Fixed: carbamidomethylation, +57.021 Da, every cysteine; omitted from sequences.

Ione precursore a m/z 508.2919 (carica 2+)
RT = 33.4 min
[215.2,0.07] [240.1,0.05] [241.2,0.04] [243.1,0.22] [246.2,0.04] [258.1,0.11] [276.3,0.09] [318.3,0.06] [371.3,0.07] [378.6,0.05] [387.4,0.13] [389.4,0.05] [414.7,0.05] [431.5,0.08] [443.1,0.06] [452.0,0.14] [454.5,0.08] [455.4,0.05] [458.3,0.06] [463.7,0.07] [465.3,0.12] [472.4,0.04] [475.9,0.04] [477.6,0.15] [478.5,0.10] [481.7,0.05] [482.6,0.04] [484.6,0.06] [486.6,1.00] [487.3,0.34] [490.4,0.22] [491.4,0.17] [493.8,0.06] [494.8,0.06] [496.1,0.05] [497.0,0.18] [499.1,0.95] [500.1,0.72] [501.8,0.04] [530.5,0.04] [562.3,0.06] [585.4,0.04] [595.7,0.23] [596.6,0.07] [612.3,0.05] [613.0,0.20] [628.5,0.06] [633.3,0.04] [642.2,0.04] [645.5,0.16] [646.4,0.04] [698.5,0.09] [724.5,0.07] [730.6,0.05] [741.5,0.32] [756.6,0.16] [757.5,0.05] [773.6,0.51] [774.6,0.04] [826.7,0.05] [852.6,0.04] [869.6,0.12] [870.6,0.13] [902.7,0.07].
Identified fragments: 318.3 = y2; 431.5 = y3; 530.5 = y4; 645.5 = y5; 773.6 = y6; 387.4 = y6^2; 902.7 = y7; 452.0 = y7^2; 243.1 = b2; 371.3 = b3; 585.4 = b5; 698.5 = b6; 869.6 = b7; 628.5 = y5-NH3; 756.6 = y6-NH3; 852.6 = b7-NH3; 215.2 = a2; 499.1 = precursor-H2O^2; 646.4 = y5+i; 757.5 = y6-NH3+i; 774.6 = y6+i
Interpretation: IEQDVIK[+43.0058]K
Confidence in the match: good
Mods: carbamylation on K7
Calculated mass: 1014.5710 Da
Precursor error: -1.7 ppm
From protein: Iron(3+)-hydroxamate-binding protein YxeB (yxeB, P54941)
Protein positions: 225-232
Taxon: Bacillus subtilis
Observed mass: 1014.569 Da

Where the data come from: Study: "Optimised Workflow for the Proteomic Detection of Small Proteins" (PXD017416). Taxonomy: Bacillus subtilis subsp. subtilis str. 168. The sample: strain: 168 trp+; material: cells; extract: Lys-C digest; method: LTQ Orbitrap Elite, CID. Spectra were acquired by CID fragmentation. Low-resolution MS/MS; allow 0.5 m/z on fragment masses.